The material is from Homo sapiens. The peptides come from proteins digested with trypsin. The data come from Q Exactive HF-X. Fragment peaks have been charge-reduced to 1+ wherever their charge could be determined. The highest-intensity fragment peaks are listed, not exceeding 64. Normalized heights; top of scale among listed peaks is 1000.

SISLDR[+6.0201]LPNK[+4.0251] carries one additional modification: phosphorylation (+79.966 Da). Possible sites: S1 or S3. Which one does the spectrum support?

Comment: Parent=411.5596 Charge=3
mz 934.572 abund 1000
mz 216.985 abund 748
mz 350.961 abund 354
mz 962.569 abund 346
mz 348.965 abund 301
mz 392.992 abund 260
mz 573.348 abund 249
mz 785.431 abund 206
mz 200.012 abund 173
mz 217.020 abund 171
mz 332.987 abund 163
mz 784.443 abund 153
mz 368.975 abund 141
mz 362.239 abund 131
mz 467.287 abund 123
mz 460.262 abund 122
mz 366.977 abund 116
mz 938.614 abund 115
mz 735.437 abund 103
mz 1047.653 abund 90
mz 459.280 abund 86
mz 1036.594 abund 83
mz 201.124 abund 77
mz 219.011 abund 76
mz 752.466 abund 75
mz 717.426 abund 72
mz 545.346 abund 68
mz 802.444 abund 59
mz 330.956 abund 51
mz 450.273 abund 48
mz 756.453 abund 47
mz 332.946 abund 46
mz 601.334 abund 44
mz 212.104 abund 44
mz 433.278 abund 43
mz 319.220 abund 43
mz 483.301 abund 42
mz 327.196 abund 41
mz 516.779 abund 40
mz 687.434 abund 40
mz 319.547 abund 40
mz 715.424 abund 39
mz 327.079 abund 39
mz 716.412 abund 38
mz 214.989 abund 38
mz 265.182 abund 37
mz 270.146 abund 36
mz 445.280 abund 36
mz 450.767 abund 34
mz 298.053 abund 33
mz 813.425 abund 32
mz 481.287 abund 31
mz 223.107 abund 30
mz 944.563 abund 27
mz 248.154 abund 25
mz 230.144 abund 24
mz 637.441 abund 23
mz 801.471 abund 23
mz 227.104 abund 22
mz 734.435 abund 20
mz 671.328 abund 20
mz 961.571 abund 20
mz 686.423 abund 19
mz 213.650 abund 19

Putting the modification on S3 matches b2 at 201.124 and y8++ at 516.779; putting it on S1 does not. Position of the modification: S3. Written out: SIS[+79.9663]LDR[+6.0201]LPNK[+4.0251].

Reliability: 99%
Fragment assignments:
m/z 265.18: y2
m/z 362.24: y3
m/z 637.44: y5
m/z 319.22: y5++
m/z 752.47: y6
m/z 433.28: y7++
m/z 516.78: y8++
m/z 201.12: b2
m/z 248.15: y2-NH3
m/z 735.44: y6-NH3
m/z 934.57: y8-H3PO4
m/z 1047.65: y9-H3PO4
m/z 270.15: b3-H3PO4